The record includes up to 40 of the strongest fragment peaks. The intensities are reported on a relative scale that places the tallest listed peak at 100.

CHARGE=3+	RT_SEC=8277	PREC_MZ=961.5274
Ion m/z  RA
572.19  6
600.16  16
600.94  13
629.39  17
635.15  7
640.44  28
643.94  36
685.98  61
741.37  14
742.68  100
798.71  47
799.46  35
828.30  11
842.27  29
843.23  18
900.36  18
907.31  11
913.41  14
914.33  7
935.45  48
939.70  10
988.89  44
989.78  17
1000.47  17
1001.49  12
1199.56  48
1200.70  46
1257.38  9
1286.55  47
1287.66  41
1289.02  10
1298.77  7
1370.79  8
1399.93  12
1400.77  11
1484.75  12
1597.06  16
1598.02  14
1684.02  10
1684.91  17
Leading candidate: (+229.16)-QITIIDSPC(+57.02)LIISPC(+57.02)NSPTALALR (0.99)
Molecular formula: C123[13C]4H217N32[15N]O38S2
Theoretical neutral mass: 2881.5608 Da
Matched intensity: 52%
Cleavages seen: 9 of 23
Organism: Mus musculus
Order not shown by the fragments: Q1-T3, I4-D6, P8-C9, P14-N16, P18-R24
Matched peaks: b3 = 572.19, y11 2+ = 600.16, b9 2+ = 629.39, y12 2+ = 643.94, b10 2+ = 685.98, y7 = 741.37, b12 2+ = 798.71, y8 = 828.30, b13 2+ = 842.27, b6 = 913.41, b6 13C = 914.33, b7 = 1000.47, b7 13C = 1001.49, y11 = 1199.56, y11 13C = 1200.70, y12 = 1286.55, y12 13C = 1287.66, b22-H2O 2+ = 1289.02, b10 = 1370.79

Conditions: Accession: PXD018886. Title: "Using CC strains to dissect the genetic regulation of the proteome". Organism of origin: Mus musculus. Conditions of this sample: material: liver; strain: Collaborative Cross inbred strains (mixed); mixed: 10 Collaborative Cross mice of both sexes plus pooled reference channel. Protease used: trypsin. MS instrument: Orbitrap Fusion Lumos | fragmentation: CID. Fragments were measured at unit resolution, so match them within 0.5 m/z.